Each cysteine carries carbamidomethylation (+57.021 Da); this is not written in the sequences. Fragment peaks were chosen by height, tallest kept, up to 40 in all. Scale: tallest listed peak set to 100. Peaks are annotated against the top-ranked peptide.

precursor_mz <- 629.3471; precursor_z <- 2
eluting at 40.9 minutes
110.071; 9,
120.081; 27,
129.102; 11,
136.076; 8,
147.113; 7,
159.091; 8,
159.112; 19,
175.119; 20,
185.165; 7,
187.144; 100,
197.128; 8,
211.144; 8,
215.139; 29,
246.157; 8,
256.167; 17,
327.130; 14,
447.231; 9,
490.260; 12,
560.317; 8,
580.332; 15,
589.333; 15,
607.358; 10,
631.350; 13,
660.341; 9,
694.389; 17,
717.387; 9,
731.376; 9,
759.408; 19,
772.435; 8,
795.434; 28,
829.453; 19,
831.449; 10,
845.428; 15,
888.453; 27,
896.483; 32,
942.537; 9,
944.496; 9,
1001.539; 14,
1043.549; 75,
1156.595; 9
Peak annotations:
mz,ion
175.119,y1 +R
607.358,y5
694.389,y6 +S
795.434,y7 +T
896.483,y8 +T
1043.549,y9 +F
215.139,b2 +TI
197.128,b2-H2O
187.144,a2
120.081,imm F
136.076,imm Y
Best candidate: TIFTTSGVLYR
Confidence: 0.99
Modifications: none
Molecular formula: C58H92N14O17
Calculated mass: 1256.6765 Da
Error: +2.5 ppm
Backbone bonds with an ion: 6 of 10
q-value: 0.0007
From protein: Tenascin (TNC, F1MRZ6)
Species: Bos taurus
Order not shown by the fragments: T1-I2, G7-Y10

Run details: The material is from Bos taurus. Experimental condition: strain: Holstein; material: rumen epithelium. enzyme=trypsin. The instrument in this experiment was Q Exactive HF; ions were fragmented by HCD.